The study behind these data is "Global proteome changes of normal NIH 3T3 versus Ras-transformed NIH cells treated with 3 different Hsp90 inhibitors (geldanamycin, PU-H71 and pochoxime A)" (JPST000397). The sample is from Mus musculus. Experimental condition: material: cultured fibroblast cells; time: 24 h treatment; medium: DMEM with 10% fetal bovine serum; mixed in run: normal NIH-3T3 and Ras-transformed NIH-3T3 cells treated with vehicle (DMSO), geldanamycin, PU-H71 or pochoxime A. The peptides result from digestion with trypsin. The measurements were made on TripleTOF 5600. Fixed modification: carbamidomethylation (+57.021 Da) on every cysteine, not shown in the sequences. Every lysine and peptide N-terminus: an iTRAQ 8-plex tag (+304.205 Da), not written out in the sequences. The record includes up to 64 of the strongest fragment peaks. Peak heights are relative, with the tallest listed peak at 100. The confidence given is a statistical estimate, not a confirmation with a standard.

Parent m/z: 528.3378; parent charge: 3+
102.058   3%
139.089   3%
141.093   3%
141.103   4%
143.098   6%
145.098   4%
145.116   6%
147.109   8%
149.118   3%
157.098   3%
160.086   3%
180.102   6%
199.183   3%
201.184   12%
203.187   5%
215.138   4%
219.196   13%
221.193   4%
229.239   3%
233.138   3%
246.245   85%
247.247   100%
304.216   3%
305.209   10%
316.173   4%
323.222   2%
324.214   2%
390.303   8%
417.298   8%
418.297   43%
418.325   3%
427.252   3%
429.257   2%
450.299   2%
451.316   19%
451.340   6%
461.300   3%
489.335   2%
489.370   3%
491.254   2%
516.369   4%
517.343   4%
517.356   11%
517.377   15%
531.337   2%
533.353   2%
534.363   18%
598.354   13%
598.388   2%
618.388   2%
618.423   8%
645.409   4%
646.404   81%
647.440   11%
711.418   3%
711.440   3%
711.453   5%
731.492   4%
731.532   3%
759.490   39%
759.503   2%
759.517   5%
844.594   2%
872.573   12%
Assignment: IVEILLM(ox)K
ID confidence: 99%
Competing matches: -
Intensity explained: 40%
Backbone bonds with an ion: 7 of 7
Marked peaks:
305.209  intact tag
390.303  a_1
418.297  b_1
451.316  y_1
489.370  a_2
517.356  b_2
598.354  y_2
618.423  a_3
646.404  b_3
647.440  y_3-64
711.440  y_3
731.492  a_4
759.490  b_4
872.573  b_5